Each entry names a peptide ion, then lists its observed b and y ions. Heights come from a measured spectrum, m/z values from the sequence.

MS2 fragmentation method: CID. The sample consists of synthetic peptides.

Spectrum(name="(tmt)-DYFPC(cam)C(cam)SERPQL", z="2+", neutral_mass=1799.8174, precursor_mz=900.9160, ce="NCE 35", peakList={345.197: (32, "b1+"), 357.213: (4, "y3+"), 508.260: (35, "b2+"), 513.314: (13, "y4+"), 573.755: (2, "y9++"), 642.357: (5, "y5+"), 655.329: (57, "b3+"), 722.813: (40, "b9++"), 728.821: (8, "y11++"), 729.389: (10, "y6+"), 752.382: (5, "b4+"), 771.339: (6, "b10++"), 835.369: (26, "b11++"), 889.420: (4, "y7+"), 912.412: (3, "b5+"), 1049.450: (6, "y8+"), 1072.443: (5, "b6+"), 1146.503: (100, "y9+"), 1159.475: (4, "b7+"), 1288.518: (13, "b8+"), 1293.571: (22, "y10+"), 1444.619: (3, "b9+"), 1456.635: (26, "y11+")})

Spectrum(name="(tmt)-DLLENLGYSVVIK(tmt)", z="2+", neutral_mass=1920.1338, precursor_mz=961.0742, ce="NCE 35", peakList={345.197: (28, "b1+"), 376.276: (52, "y1+"), 458.281: (35, "b2+"), 489.360: (48, "y2+"), 571.365: (43, "b3+"), 588.428: (43, "y3+"), 687.497: (18, "y4+"), 700.408: (59, "b4+"), 774.529: (50, "y5+"), 814.451: (73, "b5+"), 927.535: (63, "b6+"), 937.592: (23, "y6+"), 984.556: (44, "b7+"), 994.613: (100, "y7+"), 1107.698: (32, "y8+"), 1147.620: (40, "b8+"), 1221.740: (52, "y9+"), 1234.652: (22, "b9+"), 1333.720: (20, "b10+"), 1350.783: (34, "y10+"), 1432.788: (39, "b11+"), 1463.867: (19, "y11+"), 1545.873: (28, "b12+"), 1576.951: (14, "y12+")})

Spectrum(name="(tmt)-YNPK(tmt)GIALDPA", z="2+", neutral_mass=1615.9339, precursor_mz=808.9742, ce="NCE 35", peakList={566.350: (3, "b6++"), 601.869: (3, "b7++"), 658.411: (6, "b8++"), 715.924: (100, "b9++")})

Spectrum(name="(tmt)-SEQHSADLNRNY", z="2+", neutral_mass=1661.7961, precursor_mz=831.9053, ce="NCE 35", peakList={317.202: (4, "b1+"), 435.219: (2, "b6++"), 446.245: (16, "b2+"), 452.225: (2, "y3+"), 492.733: (2, "b7++"), 545.257: (2, "y9++"), 549.275: (4, "b8++"), 566.268: (5, "y4+"), 574.303: (18, "b3+"), 606.296: (5, "b9++"), 679.352: (100, "y5+"), 684.347: (26, "b10++"), 711.362: (18, "b4+"), 741.368: (39, "b11++"), 794.379: (10, "y6+"), 798.394: (9, "b5+"), 865.416: (6, "y7+"), 869.431: (8, "b6+"), 952.448: (16, "y8+"), 984.458: (98, "b7+"), 1089.507: (15, "y9+"), 1097.542: (6, "b8+"), 1211.585: (4, "b9+"), 1217.566: (11, "y10+"), 1346.608: (3, "y11+")})

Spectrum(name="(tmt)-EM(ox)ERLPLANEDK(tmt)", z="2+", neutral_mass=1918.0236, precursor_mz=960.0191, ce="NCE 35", peakList={376.276: (100, "y1+"), 642.877: (17, "y9++"), 772.385: (50, "b11++"), 780.916: (17, "y11++"), 1015.562: (17, "y7+"), 1543.762: (50, "b11+")})